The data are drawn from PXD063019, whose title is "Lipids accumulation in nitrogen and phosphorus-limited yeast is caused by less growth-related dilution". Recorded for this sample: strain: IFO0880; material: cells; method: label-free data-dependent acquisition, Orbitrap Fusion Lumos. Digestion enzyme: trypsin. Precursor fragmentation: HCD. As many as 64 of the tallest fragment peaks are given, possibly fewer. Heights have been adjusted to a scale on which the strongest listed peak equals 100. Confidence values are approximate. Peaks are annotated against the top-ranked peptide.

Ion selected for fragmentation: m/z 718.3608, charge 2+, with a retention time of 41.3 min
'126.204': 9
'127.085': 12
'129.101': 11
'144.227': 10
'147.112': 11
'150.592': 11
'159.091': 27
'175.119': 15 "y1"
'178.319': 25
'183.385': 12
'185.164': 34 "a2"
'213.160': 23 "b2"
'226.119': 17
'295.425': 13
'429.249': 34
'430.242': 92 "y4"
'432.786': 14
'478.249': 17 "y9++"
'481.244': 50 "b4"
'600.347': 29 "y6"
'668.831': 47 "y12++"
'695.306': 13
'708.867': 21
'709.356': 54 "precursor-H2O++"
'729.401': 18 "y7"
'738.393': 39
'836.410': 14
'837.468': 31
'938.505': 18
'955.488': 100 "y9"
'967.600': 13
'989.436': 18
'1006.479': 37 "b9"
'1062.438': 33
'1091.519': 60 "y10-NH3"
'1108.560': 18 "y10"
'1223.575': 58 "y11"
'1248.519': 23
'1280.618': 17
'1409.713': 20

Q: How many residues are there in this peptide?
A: 13 residues long.

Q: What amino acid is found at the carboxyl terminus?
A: R, arginine.

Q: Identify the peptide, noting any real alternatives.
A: VLDH[+15.9949]PEEGLPASR
ID confidence: 90%